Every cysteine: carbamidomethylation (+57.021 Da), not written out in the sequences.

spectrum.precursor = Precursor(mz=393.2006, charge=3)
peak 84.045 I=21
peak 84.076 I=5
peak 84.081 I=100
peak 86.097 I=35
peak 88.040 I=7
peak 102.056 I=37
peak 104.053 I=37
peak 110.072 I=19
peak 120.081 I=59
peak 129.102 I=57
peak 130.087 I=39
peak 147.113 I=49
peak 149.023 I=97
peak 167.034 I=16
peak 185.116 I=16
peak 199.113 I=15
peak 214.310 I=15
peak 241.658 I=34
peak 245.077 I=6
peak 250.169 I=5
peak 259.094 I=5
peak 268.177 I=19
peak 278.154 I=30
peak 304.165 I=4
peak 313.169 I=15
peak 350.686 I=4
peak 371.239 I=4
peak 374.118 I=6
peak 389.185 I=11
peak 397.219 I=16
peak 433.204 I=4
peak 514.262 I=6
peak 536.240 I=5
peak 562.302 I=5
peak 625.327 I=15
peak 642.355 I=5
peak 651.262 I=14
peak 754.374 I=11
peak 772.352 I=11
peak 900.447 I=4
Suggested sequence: KREIDEEMK
Confidence: secure, 99%
Formula: C48H84N14O18S | Mass error: -0.8 ppm | Share of listed intensity explained: 64% | Measured neutral mass: 1176.580 Da | Residues the ladder does not order: K1-I4
Assigned peaks: 84.081 -> imm(K-NH3) | 129.102 -> y1-H2O | 147.113 -> y1 | 130.087 -> y1-NH3 | 102.056 -> imm(E) | 104.053 -> imm(M) | 86.097 -> imm(L/I) | 278.154 -> y2 | 84.045 -> imm(E-H2O) | 268.177 -> b2-NH3 | 397.219 -> b3-NH3 | 313.169 -> b5-NH3^2+ | 199.113 -> b3-NH3^2+ | 625.327 -> b5-NH3 | 651.262 -> y5 | 389.185 -> y3-H2O | 754.374 -> b6-NH3 | 88.040 -> imm(D) | 374.118 -> int. DEE | 514.262 -> int. REID | 536.240 -> y4 | 642.355 -> b5 | 900.447 -> b7

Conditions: Species: Dreissena polymorpha. Protease used: trypsin. Acquisition instrument: Q Exactive HF.